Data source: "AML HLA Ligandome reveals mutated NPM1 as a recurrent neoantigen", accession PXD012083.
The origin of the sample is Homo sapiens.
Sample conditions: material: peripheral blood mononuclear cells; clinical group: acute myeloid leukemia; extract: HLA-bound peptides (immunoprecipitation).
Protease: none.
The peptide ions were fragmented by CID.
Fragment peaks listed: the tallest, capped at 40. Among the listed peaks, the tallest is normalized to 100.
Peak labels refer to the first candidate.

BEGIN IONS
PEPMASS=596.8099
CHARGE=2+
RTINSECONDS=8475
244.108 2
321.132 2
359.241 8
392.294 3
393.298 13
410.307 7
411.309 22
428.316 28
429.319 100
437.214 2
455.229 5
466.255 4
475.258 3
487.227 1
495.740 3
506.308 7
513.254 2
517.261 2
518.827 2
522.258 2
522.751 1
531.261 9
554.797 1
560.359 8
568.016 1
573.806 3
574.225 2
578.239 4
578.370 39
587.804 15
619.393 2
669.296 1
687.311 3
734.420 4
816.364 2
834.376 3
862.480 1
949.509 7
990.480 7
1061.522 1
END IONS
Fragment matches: 359.241 is y3 +RAL | 506.308 is y4 +F | 619.393 is y5 +L | 734.420 is y6 +D | 862.480 is y7 +Q | 949.509 is y8 +S | 475.258 is y8++ | 244.108 is b2 +GW | 574.225 is b5 +SQD | 687.311 is b6 +L | 834.376 is b7 +F | 990.480 is b8 +R | 495.740 is b8++ | 1061.522 is b9 +A | 531.261 is b9++ | 466.255 is y8-H2O++ | 669.296 is b6-H2O | 816.364 is b7-H2O | 487.227 is b8-NH3++ | 522.258 is b9-H2O++ | 522.751 is b9-NH3++ | 587.804 is precursor-H2O++
Matches:
#1 GWSQDLFRAL, probability 0.99
Formula: C55H81N15O15
Theoretical neutral mass: 1191.6037 Da
Share of listed intensity explained: 27%
Bond coverage: 8 of 9
Protein: NADH dehydrogenase [ubiquinone] 1 alpha subcomplex assembly factor 2 (NDUFAF2, Q8N183)
Residues: 2-11
Precursor neutral mass: 1191.605 Da